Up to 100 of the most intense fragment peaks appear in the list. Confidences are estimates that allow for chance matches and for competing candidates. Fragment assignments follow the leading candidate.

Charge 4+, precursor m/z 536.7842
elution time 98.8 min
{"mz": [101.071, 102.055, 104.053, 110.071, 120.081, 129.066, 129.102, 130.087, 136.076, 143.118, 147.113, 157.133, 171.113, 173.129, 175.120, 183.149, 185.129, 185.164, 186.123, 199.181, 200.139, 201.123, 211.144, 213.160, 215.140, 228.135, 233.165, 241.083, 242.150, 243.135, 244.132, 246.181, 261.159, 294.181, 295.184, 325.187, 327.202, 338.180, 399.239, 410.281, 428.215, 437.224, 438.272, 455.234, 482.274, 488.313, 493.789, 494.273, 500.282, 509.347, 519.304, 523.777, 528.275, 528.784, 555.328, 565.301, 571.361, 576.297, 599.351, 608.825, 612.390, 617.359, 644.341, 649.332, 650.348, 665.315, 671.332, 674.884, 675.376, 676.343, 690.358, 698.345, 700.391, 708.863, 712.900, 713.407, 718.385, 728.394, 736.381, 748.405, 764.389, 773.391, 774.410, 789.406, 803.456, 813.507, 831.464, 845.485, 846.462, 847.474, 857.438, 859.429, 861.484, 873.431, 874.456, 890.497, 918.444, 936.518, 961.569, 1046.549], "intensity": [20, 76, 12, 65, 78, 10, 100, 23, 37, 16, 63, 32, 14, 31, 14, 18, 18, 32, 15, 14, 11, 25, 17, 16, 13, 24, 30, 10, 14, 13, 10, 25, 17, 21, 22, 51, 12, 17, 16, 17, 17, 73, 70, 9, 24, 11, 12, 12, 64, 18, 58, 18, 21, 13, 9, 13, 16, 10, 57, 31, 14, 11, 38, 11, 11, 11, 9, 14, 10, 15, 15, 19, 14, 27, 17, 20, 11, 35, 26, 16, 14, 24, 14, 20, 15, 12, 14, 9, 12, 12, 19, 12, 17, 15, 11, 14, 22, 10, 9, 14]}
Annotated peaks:
147.113	y1
246.181	y2
488.313	y4
617.359	y5
789.406	y7
918.444	y8
1046.549	y9
523.777	y9++
608.825	y11++
644.341	y12++
708.863	y13++
773.391	y14++
873.431	y16++
437.224	y16++++
399.239	b3
500.282	b4
599.351	b5
728.394	b6
857.438	b7
764.389	b14++
129.102	y1-H2O
130.087	y1-NH3
482.274	b4-H2O
571.361	a5
242.150	internal AGI
102.055	E immonium
Top hit: RLETVEEAGIKEGDEIEVK
Assignment confidence: 99%
Modified residues: none; Monoisotopic mass: 2143.1008 Da; Precursor error: +3.2 ppm; Bonds covered: 13 of 18; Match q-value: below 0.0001; Neutral mass: 2143.108 Da; Stretches of unproven order: R1-E3, G9-I10, G13-D14, I16-E17

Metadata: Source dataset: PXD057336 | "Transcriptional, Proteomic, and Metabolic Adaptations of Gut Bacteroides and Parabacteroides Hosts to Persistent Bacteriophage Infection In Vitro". Digested with trypsin. MS2 spectra: HCD, acquired on Orbitrap Exploris 480.